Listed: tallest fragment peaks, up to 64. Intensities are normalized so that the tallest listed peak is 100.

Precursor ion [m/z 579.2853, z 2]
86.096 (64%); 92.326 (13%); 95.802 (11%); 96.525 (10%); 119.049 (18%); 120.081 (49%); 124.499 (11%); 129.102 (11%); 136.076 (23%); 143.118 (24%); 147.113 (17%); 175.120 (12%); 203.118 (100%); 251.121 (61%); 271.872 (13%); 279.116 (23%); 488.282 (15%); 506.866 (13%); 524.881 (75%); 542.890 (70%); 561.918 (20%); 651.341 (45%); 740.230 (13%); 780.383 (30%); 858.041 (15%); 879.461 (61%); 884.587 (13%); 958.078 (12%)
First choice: FMVEYALER
Certainty: 0.99
Lower-ranked matches: nothing close
Modified residues: none | Molecular formula: C53H80N12O15S | Precursor error: -2.3 ppm | Matched intensity: 45% | Backbone bonds with an ion: 5 of 8 | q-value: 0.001 | Precursor neutral mass: 1156.556 Da | Residues whose order the peaks leave open: F1-M2, A6-E8
Fragment annotation:
86.096 → imm. L/I
251.121 → a2
879.461 → y7
120.081 → imm. F
651.341 → y5
780.383 → y6
279.116 → b2
136.076 → imm. Y
488.282 → y4
175.120 → y1

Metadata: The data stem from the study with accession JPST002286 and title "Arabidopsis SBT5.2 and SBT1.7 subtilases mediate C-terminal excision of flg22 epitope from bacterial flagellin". Sample conditions: organism: Arabidopsis thaliana; strain: Columbia; material: native 2D gel piece of submerged culture medium; genotype: wild type; medium: B5 liquid medium with 1% sucrose; extract: in-gel Lys-C/trypsin digest. Digested with trypsin. Peptides were fragmented with HCD and the spectra were recorded on Q Exactive.